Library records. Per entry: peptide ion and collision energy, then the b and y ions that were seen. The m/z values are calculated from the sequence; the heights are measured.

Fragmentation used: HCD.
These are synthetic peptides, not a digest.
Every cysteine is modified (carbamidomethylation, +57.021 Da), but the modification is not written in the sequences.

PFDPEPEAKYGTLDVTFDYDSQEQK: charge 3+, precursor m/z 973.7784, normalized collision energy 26
147.113 40 y1
245.128 210 b2
275.171 50 y2
360.155 999 b3
586.251 270 b5
619.305 170 y5
734.332 80 y6
780.864 140 b14++
812.346 60 b7
830.399 60 b15++
873.397 70 y15++
880.923 100 b16++
883.383 90 b8
897.395 200 y7
954.457 40 b17++
1012.422 270 y8
1054.495 40 y18++
1151.015 60 b20++
1159.490 240 y9
1167.542 380 y20++
1260.538 470 y10
1280.590 679 y22++
1338.103 200 y23++
1359.606 130 y11
1474.633 80 y12
1745.786 50 y15
1908.850 50 y16

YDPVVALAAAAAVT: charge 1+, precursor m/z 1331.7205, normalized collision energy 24
574.287 40 b5
645.324 100 b6
687.404 10 y8
758.408 200 b7
829.445 380 b8
900.483 589 b9
971.520 829 b10
1042.557 959 b11
1113.594 999 b12
1212.662 450 b13

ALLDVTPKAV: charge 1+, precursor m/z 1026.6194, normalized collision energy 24
317.218 20 y3
413.239 30 b4
414.271 999 y4
512.308 70 b5
515.319 300 y5
613.356 280 b6
614.387 190 y6
729.414 70 y7
838.503 70 b8
842.498 40 y8
909.540 539 b9

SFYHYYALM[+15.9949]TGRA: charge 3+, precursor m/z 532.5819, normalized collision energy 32
235.108 100 b2
276.134 80 y5++
303.178 300 y3
332.676 70 y6++
404.225 999 y4
535.230 230 b4
551.261 889 y5
599.787 40 y10++
664.345 190 y6
681.319 70 y11++
698.293 350 b5
735.382 120 y7
861.357 300 b6
932.394 619 b7
1045.478 110 b8
1061.508 70 y9

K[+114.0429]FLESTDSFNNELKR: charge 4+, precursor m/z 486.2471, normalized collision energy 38
175.119 569 y1
208.653 20 y3++
303.214 250 y2
330.195 20 y5++
387.217 210 y6++
390.214 410 b2
416.298 400 y3
460.751 290 y7++
503.298 509 b3
504.267 450 y8++
545.341 310 y4
561.781 290 y9++
612.304 130 y10++
632.340 150 b4
655.820 70 y11++
659.383 599 y5
719.372 50 b5
773.426 999 y6
920.495 300 y7
1007.527 290 y8
1122.554 190 y9
1223.601 30 y10
1310.634 20 y11

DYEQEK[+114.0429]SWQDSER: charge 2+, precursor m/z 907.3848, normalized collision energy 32
175.119 140 y1
279.098 230 b2
304.162 30 y2
391.194 290 y3
408.140 170 b3
506.221 250 y4
536.199 70 b4
575.268 20 y8++
634.279 270 y5
665.241 80 b5
703.818 20 y10++
820.358 390 y6
907.379 999 b6
994.411 20 b7
1149.528 390 y8
1278.571 340 y9
1406.630 140 y10
1535.672 40 y11

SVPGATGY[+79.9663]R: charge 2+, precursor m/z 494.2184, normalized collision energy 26
187.108 20 b2
401.168 999 y7++
475.170 20 y3
576.218 30 y4
647.255 30 y5
704.276 60 y6
801.329 100 y7

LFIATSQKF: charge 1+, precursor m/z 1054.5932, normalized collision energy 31
261.160 999 b2
294.181 460 y2
374.244 470 b3
422.240 140 y3
445.281 200 b4
509.272 350 y4
546.329 160 b5
610.320 450 y5
681.357 350 y6
761.419 100 b7
794.441 220 y7
889.514 70 b8

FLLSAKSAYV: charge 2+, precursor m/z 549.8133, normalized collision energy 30
118.086 220 y1
261.160 999 b2
281.150 130 y2
374.244 60 b3
461.276 20 b4
532.313 30 b5
567.314 140 y5
638.351 160 y6
660.408 20 b6
725.383 599 y7
818.477 130 b8
838.467 919 y8
951.551 70 y9
981.540 100 b9

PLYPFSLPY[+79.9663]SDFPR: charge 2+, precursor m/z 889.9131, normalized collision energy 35
175.119 190 y1
211.144 999 b2
272.172 190 y2
374.207 180 b3
419.240 579 y3
471.260 40 b4
481.194 210 y7++
703.313 40 y11++
961.382 999 y7
1074.466 300 y8
1161.498 360 y9
1308.566 210 y10
1405.619 519 y11

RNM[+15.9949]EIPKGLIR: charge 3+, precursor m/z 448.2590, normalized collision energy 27
175.119 125 y1
274.118 250 b4++
342.232 937 y6++
398.774 187 y7++
418.187 125 b3
458.309 749 y4
547.229 999 b4
586.404 312 y5
660.313 562 b5
683.456 999 y6

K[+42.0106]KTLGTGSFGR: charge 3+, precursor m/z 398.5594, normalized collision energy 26
175.119 80 y1
190.108 130 y3++
232.140 430 y2
233.624 100 y4++
262.135 20 y5++
299.208 110 b2
312.659 30 y6++
336.208 20 b6++
364.719 20 b7++
379.209 699 y3
400.255 130 b3
448.235 20 y9++
466.241 569 y4
513.340 90 b4
523.262 999 y5
570.361 180 b5
624.310 110 y6
671.409 20 b6
681.331 130 y7

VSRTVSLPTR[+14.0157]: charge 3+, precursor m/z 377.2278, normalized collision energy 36
172.108 130 b3++
187.108 20 b2
189.135 480 y1
194.121 210 y3++
272.166 10 b5++
290.182 320 y2
343.209 130 b3
387.235 999 y3
444.257 130 b4
472.288 10 y8++
500.319 40 y4
515.804 180 y9++
543.325 110 b5
587.351 110 y5
630.357 310 b6
743.441 10 b7
787.467 30 y7